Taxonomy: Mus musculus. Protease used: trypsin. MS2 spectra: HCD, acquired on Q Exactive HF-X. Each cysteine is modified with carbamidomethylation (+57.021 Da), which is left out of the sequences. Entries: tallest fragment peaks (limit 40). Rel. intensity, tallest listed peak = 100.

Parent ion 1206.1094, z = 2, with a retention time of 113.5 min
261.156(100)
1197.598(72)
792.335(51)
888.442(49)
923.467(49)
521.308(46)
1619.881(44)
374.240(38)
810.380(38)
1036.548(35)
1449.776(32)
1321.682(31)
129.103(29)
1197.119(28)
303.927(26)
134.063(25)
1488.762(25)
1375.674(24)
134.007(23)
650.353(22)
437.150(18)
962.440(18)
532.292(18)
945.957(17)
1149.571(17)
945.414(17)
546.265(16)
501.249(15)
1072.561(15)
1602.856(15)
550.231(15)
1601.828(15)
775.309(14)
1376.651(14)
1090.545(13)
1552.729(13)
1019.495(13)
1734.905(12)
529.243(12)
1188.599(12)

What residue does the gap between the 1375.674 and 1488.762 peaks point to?
A gap of 113.088 fits leucine or isoleucine (L/I), residue mass 113.084.

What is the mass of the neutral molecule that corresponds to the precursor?
2410.204 Da, i.e. (m/z − 1.00728) × 2.

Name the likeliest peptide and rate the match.
IGNNFMDGLKDGIILCEFINK (99%)

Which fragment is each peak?
261.156 is y2; 374.240 is y3; 521.308 is y4; 650.353 is y5; 810.380 is y6; 923.467 is y7; 1036.548 is y8; 1321.682 is y11; 1449.776 is y12; 1619.881 is y14; 1734.905 is y15; 1149.571 is y20^2; 546.265 is b5; 792.335 is b7; 962.440 is b9; 1090.545 is b10; 1375.674 is b13; 1488.762 is b14; 1601.828 is b15; 945.957 is b17^2; 1019.495 is b18^2; 129.103 is y1-18; 1602.856 is y14-17; 529.243 is b5-17; 775.309 is b7-17; 945.414 is b9-17; 1197.598 is p-17^2; 437.150 is int. CEF; 550.231 is int. LCEF

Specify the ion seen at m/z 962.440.
At m/z 962.440 the ion is b9, which denotes the first 9 residues (IGNNFMDGL), charge 1+.